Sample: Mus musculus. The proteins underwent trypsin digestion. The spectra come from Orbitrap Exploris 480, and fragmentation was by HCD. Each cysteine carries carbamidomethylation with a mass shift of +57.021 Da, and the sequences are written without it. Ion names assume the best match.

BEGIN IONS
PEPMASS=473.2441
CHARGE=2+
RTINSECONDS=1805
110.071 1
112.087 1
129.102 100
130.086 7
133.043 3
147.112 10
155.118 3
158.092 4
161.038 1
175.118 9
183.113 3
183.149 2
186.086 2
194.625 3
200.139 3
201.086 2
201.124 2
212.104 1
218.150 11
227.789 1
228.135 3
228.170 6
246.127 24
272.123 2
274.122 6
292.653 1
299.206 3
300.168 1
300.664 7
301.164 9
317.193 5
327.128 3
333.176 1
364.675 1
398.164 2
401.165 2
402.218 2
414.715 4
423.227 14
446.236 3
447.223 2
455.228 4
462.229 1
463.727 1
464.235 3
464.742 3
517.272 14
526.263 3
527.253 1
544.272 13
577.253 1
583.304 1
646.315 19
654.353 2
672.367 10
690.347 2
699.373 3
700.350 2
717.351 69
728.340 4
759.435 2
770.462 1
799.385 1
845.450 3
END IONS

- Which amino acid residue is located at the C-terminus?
  The residue is lysine (K).

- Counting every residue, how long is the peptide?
  8 amino acid residues.

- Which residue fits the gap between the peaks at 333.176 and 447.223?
  Here the gap is 114.047, a match for asparagine (N) with its residue mass of 114.043.

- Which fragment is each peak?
  y1 +K (147.112) | y2 +A (218.150) | y3 +D (333.176) | y4 +N (447.223) | y5 +P (544.272) | y6 +K (672.367) | b2 +CI (274.122) | b3 +K (402.218) | b6 +PND (728.340) | b6^2+ (364.675) | b7 +A (799.385) | y1-18 (129.102) | y1-17 (130.086) | y2-18 (200.139) | y2-17 (201.124) | y5-18 (526.263) | y5-17 (527.253) | y6-18 (654.353) | a1 (133.043) | a2 (246.127) | parent-18^2+ (464.235) | internal PND (327.128) | internal PNDA (398.164) | internal KPND (455.228)

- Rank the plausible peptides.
  CIKPNDAK - 0.99
Apparently also in the isolation window: VKAEAEAAR, 2+, precursor 472.76. Ions: y1 (175.118) | b2 (228.170) | b3 (299.206) | y3 (317.193) | y4 (446.236) | y5 (517.272) | y6 (646.315) | y7 (717.351) | y8 (845.450)